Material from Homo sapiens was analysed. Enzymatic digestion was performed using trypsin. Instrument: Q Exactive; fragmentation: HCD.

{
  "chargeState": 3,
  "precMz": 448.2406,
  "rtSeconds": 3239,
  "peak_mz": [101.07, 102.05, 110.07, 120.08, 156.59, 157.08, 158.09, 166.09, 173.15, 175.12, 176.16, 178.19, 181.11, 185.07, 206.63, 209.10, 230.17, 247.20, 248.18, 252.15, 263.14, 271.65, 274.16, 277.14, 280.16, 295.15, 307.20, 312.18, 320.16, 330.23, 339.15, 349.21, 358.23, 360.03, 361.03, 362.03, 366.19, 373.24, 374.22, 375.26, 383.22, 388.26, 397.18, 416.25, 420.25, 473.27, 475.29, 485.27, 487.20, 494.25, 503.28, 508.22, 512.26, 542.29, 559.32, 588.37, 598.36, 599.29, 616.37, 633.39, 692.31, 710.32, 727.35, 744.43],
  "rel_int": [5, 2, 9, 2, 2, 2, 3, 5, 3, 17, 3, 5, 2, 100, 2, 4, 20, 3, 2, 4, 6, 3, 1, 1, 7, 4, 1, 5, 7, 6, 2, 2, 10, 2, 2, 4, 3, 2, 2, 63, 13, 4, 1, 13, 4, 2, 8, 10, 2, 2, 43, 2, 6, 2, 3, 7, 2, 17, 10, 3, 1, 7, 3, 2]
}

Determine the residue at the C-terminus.
The residue is arginine (R).

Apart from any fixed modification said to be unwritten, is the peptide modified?
Yes, specifically a TMT 6/10/11-plex tag on the N-terminus.

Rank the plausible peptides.
(+229.16)-WSLQSEAHR 99%

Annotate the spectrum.
b2 (503.28); whole tag (230.17); y1 (175.12); y5 (599.29); b1 (416.25); y3 (383.22); b3 (616.37); b2-H2O (485.27); imm(H) (110.07); a2 (475.29); a3 (588.37); y6-NH3 (710.32); y4 (512.26); y2 (312.18); imm(Q) (101.07); y2-NH3 (295.15); a1 (388.26); y1-NH3 (158.09); y6 (727.35); y3-NH3 (366.19); b3-H2O (598.36); y4-H2O (494.25); b4 (744.43); imm(E) (102.05); y2(2+) (156.59)

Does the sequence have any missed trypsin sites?
It has none.

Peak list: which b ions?
b1, b2, b3 and b4.

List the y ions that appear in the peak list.
y1, y2, y3, y4, y5 and y6.